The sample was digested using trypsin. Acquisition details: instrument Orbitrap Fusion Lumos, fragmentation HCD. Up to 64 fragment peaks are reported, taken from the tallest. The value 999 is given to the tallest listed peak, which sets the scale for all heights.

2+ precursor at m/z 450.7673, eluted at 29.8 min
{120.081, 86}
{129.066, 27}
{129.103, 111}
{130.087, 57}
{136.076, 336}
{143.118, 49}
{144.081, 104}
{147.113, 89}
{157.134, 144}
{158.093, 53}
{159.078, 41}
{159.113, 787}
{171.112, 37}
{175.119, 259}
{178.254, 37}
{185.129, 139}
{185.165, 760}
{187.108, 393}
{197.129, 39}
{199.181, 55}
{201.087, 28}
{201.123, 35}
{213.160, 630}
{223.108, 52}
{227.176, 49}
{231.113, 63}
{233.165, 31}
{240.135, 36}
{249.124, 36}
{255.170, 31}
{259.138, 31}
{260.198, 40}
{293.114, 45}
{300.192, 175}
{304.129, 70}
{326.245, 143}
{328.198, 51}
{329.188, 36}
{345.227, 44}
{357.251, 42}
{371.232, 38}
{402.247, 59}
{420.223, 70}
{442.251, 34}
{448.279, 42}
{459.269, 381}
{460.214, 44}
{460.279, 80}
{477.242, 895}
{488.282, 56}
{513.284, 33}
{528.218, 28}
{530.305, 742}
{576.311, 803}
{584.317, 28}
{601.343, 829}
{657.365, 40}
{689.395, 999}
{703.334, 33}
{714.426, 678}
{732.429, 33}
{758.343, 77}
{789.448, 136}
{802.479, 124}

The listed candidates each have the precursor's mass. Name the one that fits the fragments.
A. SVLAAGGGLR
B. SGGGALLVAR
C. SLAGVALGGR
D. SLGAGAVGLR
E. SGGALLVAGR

A fits best. Matched b and y ions: 10 for A, 2 for B, 4 for C, 4 for D and 2 for E.

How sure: 0.99
Ions assigned: 158.093 y1-NH3, 159.113 a2, 175.119 y1, 187.108 b2, 300.192 b3, 328.198 y3-NH3, 345.227 y3, 371.232 b4, 402.247 y4, 442.251 p-NH3^2, 459.269 y5, 513.284 y6-NH3, 530.305 y6, 584.317 y7-NH3, 601.343 y7, 714.426 y8
Likely co-fragmented peptide: VLLVGGSTR (2+, m/z 451.28): 213.160 b2, 326.245 b3, 420.223 y4, 477.242 y5, 576.311 y6, 689.395 y7, 802.479 y8